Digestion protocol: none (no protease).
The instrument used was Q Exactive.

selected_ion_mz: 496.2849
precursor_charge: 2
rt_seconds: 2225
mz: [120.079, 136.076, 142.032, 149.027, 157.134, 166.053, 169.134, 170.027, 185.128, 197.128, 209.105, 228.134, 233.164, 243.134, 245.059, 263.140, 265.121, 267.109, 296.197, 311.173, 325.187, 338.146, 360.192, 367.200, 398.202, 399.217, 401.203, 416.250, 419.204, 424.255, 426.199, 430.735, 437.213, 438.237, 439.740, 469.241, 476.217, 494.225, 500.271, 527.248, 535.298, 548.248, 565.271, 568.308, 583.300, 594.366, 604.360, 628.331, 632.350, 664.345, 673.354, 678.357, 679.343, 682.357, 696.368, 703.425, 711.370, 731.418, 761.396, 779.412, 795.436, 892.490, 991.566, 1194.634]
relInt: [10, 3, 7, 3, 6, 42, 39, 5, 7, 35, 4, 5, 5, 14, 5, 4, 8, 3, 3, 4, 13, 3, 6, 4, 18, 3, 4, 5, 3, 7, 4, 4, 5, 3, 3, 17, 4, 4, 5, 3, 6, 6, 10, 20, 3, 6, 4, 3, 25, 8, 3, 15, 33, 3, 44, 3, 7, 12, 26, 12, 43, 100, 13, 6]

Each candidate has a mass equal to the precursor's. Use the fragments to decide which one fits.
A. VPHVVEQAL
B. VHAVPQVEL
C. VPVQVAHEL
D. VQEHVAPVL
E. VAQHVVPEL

Result: C, VPVQVAHEL. Ion matches (b and y): 4 for A, 4 for B, 12 for C, 5 for D and 4 for E.

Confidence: secure, 99%
Fragment assignments: a2 169.134, b2 197.128, internal AH 209.105, internal VQ 228.134, y2-H2O 243.134, internal HE 267.109, b3 296.197, internal PVQ 325.187, internal AHE 338.146, y3 398.202, b4 424.255, b8^2 430.735, internal VAHE 437.213, y8-NH3^2 438.237, y4 469.241, y5 568.308, b6 594.366, internal PVQVAH 632.350, y6-H2O 678.357, y6-NH3 679.343, y6 696.368, a7 703.425, b7 731.418, y7 795.436, y8 892.490